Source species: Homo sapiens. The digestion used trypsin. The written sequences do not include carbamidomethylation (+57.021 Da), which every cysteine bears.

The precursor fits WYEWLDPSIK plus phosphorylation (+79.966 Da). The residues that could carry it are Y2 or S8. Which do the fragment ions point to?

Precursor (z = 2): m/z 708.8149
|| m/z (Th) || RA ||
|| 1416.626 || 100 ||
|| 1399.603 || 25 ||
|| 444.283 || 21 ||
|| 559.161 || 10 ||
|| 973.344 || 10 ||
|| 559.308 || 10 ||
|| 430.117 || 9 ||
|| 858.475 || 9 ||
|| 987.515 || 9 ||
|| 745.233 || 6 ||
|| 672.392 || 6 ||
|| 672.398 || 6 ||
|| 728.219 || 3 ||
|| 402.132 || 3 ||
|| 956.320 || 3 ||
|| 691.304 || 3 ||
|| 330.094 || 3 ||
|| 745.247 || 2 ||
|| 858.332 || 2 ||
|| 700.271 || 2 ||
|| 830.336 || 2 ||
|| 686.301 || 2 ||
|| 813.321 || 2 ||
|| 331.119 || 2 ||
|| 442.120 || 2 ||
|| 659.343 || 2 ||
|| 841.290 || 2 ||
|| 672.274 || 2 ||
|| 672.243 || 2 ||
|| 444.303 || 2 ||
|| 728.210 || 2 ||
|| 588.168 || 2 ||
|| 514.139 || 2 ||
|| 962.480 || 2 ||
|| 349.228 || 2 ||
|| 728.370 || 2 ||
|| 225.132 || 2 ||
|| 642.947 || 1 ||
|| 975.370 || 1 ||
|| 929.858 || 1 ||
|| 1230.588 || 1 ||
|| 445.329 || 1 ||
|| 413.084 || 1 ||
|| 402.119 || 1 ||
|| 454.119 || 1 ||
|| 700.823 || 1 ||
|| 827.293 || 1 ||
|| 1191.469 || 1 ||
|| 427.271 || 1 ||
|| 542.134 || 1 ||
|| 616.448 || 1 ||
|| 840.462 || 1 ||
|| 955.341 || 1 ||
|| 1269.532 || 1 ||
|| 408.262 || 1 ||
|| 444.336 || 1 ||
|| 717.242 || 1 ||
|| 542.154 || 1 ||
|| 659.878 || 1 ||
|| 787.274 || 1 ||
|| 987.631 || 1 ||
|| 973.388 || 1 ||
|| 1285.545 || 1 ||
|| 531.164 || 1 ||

With the modification at Y2, the peptide reads WY[+79.9663]EWLDPSIK. y4 at 444.283, b3 at 559.161 and b6 at 973.344 will fit Y2 but will not fit S8.

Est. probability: 99%
Peak identities: a2 = 402.119; b2 = 430.117; y4 = 444.283; a3 = 531.164; b3 = 559.161; y5 = 559.308; int(Y[+79.9663]EWL) = 672.243; y6 = 672.392; a4 = 717.242; b4 = 745.233; y7-H2O = 840.462; b5 = 858.332; y7 = 858.475; b6-H2O = 955.341; b6 = 973.344; y8 = 987.515; precursor = 1416.626